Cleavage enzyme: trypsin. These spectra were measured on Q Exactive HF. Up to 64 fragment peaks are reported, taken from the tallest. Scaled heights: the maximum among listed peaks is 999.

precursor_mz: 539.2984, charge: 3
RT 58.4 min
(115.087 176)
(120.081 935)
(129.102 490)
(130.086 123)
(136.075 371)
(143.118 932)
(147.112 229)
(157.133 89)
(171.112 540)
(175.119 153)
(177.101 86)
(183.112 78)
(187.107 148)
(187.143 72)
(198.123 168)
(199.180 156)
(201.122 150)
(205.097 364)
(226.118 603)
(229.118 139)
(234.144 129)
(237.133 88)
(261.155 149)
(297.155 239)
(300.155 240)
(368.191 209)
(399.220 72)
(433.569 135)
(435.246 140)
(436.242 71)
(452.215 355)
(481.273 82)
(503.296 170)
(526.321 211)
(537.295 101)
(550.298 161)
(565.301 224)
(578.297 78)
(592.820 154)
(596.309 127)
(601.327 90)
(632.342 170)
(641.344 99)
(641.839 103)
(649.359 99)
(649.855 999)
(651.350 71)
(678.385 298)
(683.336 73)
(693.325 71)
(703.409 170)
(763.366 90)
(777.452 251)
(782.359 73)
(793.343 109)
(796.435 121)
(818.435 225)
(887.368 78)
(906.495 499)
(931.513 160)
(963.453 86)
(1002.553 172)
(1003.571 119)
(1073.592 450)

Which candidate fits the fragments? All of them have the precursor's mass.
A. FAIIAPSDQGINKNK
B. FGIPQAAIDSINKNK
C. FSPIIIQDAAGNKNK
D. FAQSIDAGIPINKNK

FGIPQAAIDSINKNK, labeled B.

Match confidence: 99%
Assigned peaks: 649.855 = y12^2+; 120.081 = imm(F); 129.102 = y1-H2O; 1073.592 = y10; 205.097 = b2; 297.155 = internal-PQA; 147.112 = y1; 818.435 = y7; 368.191 = internal-PQAA; 1002.553 = y9; 703.409 = y6; 503.296 = y4; 931.513 = y8; 592.820 = y11-NH3^2+; 261.155 = y2; 433.569 = y12^3+; 130.086 = y1-NH3; 537.295 = y10^2+; 641.344 = y12-NH3^2+; 601.327 = y11^2+; 177.101 = a2; 481.273 = internal-PQAAI
Likely interfering peptide: AVEVLISMSK [z=2] - 171.112 = b2; 234.144 = y2; 300.155 = b3; 399.220 = b4; 452.215 = y4; 565.301 = y5; 678.385 = y6; 777.452 = y7; 906.495 = y8